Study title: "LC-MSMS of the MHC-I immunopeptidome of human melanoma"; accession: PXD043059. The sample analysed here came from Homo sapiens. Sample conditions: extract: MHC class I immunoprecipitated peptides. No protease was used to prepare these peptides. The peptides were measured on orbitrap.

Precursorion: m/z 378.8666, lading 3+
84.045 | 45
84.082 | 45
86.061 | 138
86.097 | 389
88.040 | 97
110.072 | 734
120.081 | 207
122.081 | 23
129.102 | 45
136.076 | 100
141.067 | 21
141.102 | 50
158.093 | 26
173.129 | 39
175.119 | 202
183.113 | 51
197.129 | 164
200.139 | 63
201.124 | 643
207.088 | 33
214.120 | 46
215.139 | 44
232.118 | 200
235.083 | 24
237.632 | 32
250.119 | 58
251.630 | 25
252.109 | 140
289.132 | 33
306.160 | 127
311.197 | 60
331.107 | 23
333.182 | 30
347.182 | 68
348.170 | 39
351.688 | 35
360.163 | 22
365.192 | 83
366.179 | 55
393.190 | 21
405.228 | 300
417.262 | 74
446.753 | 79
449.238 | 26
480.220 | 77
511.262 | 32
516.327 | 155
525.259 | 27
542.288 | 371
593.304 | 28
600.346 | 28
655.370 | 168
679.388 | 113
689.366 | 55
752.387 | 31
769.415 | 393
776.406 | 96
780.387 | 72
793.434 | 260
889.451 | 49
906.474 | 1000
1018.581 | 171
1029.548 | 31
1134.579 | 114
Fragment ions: 175.12 y1 +R, 306.16 y2 +M, 405.23 y3 +V, 542.29 y4 +H, 655.37 y5 +I, 769.42 y6 +N, 906.47 y7 +H, 366.18 b3 +DIH, 480.22 b4 +N, 593.30 b5 +I, 158.09 y1-NH3, 289.13 y2-NH3, 525.26 y4-NH3, 752.39 y6-NH3, 889.45 y7-NH3, 348.17 b3-H2O, 88.04 a1, 201.12 a2, 1134.58 precursor, 252.11 HN internal, 365.19 IHN internal, 86.10 imm L/I, 110.07 imm H
Possible identities:
* DIHNIHVMR 99%
Mods: none; Explained intensity: 64%; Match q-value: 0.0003; Observed mass: 1133.578 Da; Order not shown by the fragments: D1-I2